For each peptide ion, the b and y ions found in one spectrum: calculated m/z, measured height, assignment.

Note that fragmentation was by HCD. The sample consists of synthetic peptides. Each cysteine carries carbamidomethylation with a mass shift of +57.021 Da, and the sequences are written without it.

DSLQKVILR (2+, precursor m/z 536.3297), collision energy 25
175.119	190	y1
203.066	110	b2
288.203	120	y2
316.150	130	b3
378.758	180	y6^2
401.287	270	y3
435.300	500	y7^2
444.209	160	b4
478.816	999	y8^2
500.355	500	y4
572.304	40	b5
628.450	599	y5
671.372	150	b6
756.509	390	y6
784.456	70	b7
869.593	50	y7
897.540	100	b8

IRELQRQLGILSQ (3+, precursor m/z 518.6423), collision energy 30
147.076	400	y1
234.108	390	y2
347.193	20	y3
398.743	10	b6^2
462.772	20	b7^2
519.314	50	b8^2
547.825	180	b9^2
604.367	739	b10^2
640.378	10	b5
660.909	999	b11^2
704.425	609	b12^2

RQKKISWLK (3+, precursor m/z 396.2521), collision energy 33
147.113	999	y1
260.197	310	y2
271.182	310	b4^2
285.167	200	b2
327.724	160	b5^2
371.240	90	b6^2
413.262	450	b3
446.276	120	y3
464.280	280	b7^2
520.822	90	b8^2
533.308	430	y4
541.357	350	b4
646.392	250	y5
654.441	120	b5
741.473	70	b6
774.487	40	y6
927.552	90	b7

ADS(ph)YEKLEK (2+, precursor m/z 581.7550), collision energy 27
147.113	999	y1
187.071	390	b2
276.155	420	y2
354.070	260	b3
389.239	500	y3
405.224	120	y6^2
488.723	829	y7^2
517.334	579	y4
546.236	370	y8^2
646.176	150	b5
646.377	569	y5
774.271	90	b6
809.440	799	y6
887.355	170	b7
976.439	210	y7
1016.397	410	b8
1091.466	30	y8

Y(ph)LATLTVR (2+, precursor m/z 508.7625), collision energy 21
175.119	70	y1
274.187	90	y2
357.121	519	b2
375.235	350	y3
428.158	210	b3
488.319	330	y4
529.206	170	b4
589.367	619	y5
642.290	60	b5
660.404	999	y6
743.338	20	b6
773.488	40	y7

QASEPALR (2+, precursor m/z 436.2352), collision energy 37
175.119	340	y1
200.103	40	b2
228.650	130	y4^2
288.203	70	y2
359.240	140	y3
456.293	999	y4
585.336	60	y5
672.367	380	y6
743.405	120	y7

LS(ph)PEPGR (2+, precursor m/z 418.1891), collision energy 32
175.119	160	y1
232.140	20	y2
278.148	130	y5^2
281.090	110	b2
329.193	999	y3
458.236	280	y4
555.289	559	y5
722.287	10	y6

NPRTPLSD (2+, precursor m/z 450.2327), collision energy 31
134.045	500	y1
212.103	90	b2
221.077	999	y2
235.130	100	b4^2
283.656	150	b5^2
334.161	30	y3
340.198	30	b6^2
368.204	100	b3
383.714	40	b7^2
431.214	50	y4
469.252	480	b4
532.261	30	y5
679.389	919	b6
688.362	80	y6
766.421	140	b7
785.415	110	y7

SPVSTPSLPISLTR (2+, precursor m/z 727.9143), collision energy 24
185.092	110	b2
276.167	20	y2
284.160	270	b3
371.193	120	b4
472.240	220	b5
476.283	20	y4
492.298	70	y9^2
542.822	40	y10^2
635.872	10	y12^2
684.398	70	y13^2
686.420	200	y6
769.409	40	b8
799.504	20	y7
886.536	30	y8
983.588	999	y9
1084.636	140	y10
1171.668	260	y11
1270.737	40	y12